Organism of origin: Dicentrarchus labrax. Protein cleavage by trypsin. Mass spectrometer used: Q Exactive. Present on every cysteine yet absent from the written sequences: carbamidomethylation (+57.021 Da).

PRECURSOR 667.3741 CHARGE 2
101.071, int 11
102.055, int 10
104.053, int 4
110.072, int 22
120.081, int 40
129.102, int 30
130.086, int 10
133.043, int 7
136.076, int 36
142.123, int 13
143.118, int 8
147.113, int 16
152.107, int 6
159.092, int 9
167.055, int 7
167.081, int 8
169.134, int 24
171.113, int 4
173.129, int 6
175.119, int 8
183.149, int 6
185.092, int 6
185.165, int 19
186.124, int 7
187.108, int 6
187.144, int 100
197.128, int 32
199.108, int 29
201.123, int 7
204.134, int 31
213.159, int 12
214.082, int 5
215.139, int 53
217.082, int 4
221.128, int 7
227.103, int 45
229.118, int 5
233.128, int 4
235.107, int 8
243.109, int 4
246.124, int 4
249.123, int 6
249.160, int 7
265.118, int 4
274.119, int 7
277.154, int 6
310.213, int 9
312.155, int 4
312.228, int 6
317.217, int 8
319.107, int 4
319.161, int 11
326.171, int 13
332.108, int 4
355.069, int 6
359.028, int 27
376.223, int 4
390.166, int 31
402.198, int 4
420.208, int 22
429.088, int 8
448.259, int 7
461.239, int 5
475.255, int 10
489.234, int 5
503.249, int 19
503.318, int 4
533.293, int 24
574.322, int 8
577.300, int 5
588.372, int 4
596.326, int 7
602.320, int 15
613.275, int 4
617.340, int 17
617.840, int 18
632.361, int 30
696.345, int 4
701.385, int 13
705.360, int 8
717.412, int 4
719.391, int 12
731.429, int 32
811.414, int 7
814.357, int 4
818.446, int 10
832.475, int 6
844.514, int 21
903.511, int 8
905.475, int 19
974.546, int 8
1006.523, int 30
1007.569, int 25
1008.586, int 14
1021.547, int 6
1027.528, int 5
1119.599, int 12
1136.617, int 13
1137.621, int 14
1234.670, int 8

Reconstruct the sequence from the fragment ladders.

Precursor at m/z 667.3741 and 2+, hence neutral mass 1332.734 Da.

y series, C-terminal end first, starting from the mass of water plus a proton (19.018):
y1 147.113: +128.095 = K
y3 317.217: +170.104 = possibly A + V, or G + L/I
y4 448.259: +131.042 = M
y5 577.300: +129.041 = E
y6 705.360: +128.060 = Q
y7 818.446: +113.086 = L/I
y8 905.475: +87.029 = S
y9 1006.523: +101.048 = T
y10 1119.599: +113.076 = L/I
From the final y ion to the full peptide (MH+): 214.14 = possibly L/I + T

Reading, N- to C-terminus: <214.14>LTSLQEM<170.104>K (unresolved stretches are given as masses). L = Leu or Ile.

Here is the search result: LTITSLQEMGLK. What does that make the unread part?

Gap 214.14 -> LT (214.132)
Gap 170.104 -> GL (170.106)
The whole peptide comes to 1332.732 Da, against 1332.734 measured.

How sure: high
Alternative assignments: LTITSLQEMLGK [very low]
Peak assignments for the leading candidate:
y1: 147.113
y3: 317.217
y4: 448.259
y5: 577.300
y6: 705.360
y7: 818.446
y8: 905.475
y9: 1006.523
y10: 1119.599
b2: 215.139
y1-H2O: 129.102
y1-NH3: 130.086
y11-NH3²⁺: 602.320
b2-H2O: 197.128
b3-H2O: 310.213
a2: 187.144
Imm-Q: 101.071
Imm-E: 102.055
Imm-M: 104.053
Likely also present: VPEYLVVITDGK (2+), giving y2 204.134, y3 319.161, b3 326.171, y4 420.208, b4 489.234, y5 533.293, y6 632.361, b6 701.385, y7 731.429, y8 844.514, y10 1136.617